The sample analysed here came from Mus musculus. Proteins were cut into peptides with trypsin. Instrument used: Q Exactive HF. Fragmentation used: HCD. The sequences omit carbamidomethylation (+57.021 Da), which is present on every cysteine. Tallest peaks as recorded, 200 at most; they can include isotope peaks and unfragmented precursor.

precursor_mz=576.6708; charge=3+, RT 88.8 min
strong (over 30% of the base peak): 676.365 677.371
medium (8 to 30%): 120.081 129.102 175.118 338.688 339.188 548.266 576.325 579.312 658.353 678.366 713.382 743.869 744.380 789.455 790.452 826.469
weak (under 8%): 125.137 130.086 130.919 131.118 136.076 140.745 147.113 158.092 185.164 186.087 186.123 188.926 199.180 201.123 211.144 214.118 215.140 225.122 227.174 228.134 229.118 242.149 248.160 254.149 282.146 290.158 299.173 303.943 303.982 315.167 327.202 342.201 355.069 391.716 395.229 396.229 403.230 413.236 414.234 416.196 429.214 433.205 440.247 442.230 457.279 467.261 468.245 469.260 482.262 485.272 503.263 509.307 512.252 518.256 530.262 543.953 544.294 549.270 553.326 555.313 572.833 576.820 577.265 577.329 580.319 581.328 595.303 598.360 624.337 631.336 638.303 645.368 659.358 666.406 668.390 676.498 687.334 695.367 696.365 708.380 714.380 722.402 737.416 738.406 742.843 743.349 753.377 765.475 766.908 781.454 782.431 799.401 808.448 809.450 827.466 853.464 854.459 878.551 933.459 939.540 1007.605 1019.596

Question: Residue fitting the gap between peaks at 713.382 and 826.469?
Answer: They sit 113.087 apart, and that matches leucine or isoleucine (L/I) (residue mass 113.084).

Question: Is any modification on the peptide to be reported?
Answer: None.

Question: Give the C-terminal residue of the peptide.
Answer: K (lysine).

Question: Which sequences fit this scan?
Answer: ASINVLDLIIPPSFTK
Probability: 99%

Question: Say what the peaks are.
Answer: 120.08 immonium F, 129.10 y1-18, 130.09 y1-17, 147.11 y1, 186.12 NV-28 internal, 199.18 LI-28 internal, 201.12 SI internal, 211.14 IP internal, 214.12 NV internal, 227.17 LI internal, 228.13 IN internal, 229.12 LD internal, 248.16 y2, 254.15 b3-18, 282.15 PPS internal, 290.16 y5^2+, 315.17 SIN internal, 327.20 INV internal, 338.69 y6^2+, 339.19 y6^2+ iso1, 342.20 LDL internal, 395.23 y3, 414.23 SINV internal, 429.21 PPSF internal, 433.21 PSFT internal, 442.23 NVLD internal, 457.28 a5, 467.26 b5-18, 468.25 b5-17, 482.26 y4, 485.27 b5, 530.26 PPSFT internal, 579.31 y5, 580.32 y5 iso1, 598.36 b6, 658.35 y6-18, 659.36 y6-18 iso1, 676.37 y6, 677.37 y6 iso1, 695.37 b7-18, 696.37 b7-18 iso1, 713.38 b7, 714.38 b7 iso1, 789.46 y7, 790.45 y7 iso1, 808.45 b8-18, 809.45 b8-18 iso1, 826.47 b8, 827.47 b8 iso1, 939.54 b9

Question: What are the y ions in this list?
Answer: y1, y2, y3, y4, y5, y6 and y7.

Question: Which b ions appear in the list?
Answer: b5, b6, b7, b8 and b9.

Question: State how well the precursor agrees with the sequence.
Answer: Using the theoretical m/z of 576.6696, one obtains an error of +2.1 ppm.

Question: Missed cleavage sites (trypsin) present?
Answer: Missed cleavages: none.